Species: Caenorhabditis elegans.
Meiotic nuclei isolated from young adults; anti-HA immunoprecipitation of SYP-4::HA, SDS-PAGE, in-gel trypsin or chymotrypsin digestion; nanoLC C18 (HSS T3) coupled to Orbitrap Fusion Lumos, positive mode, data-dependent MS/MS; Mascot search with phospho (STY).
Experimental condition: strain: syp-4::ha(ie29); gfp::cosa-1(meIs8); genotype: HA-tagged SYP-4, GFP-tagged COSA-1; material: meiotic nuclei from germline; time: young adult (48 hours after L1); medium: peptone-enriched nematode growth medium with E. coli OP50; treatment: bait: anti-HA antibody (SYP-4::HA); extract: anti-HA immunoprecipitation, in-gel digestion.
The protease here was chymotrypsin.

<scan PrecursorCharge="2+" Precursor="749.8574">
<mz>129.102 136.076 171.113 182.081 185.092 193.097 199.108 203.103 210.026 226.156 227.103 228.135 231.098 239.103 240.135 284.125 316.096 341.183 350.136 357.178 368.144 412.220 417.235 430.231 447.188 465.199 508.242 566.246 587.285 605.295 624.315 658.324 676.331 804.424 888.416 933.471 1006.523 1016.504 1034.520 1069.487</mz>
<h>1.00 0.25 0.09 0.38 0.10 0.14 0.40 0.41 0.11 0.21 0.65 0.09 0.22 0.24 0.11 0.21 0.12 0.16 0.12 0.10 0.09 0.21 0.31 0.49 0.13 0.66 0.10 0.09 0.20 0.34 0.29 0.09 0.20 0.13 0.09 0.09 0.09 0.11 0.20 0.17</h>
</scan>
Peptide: TEKAPKDYTPEGY
Match confidence: very high
Alternatives: none close
Formula: C67H99N15O24
Monoisotopic mass: 1497.6987 Da
Explained intensity: 66%
Source protein: HORMA domain-containing protein (him-3, G5EBG0)
Species: Caenorhabditis elegans
Order taken from the database: T1-E2, K3-A4, P5-Y8
Ion assignments:
ion	m/z
y(4)	465.199
PE internal	227.103
b(4)	430.231
a(2)	203.103
TP internal	199.108
y(1)	182.081
PKDYT internal	605.295
immonium Y	136.076
y(2)	239.103
b(2)	231.098
PEG internal	284.125
PK internal	226.156
b(4)-H2O	412.220
b(9)	1034.520
y(9)	1069.487
b(3)-H2O	341.183
y(4)-H2O	447.188
y(3)-H2O	350.136
b(9)-H2O	1016.504
KDYT internal	508.242
y(5)	566.246
a(9)	1006.523
TP-CO internal	171.113
b(8)	933.471
y(3)	368.144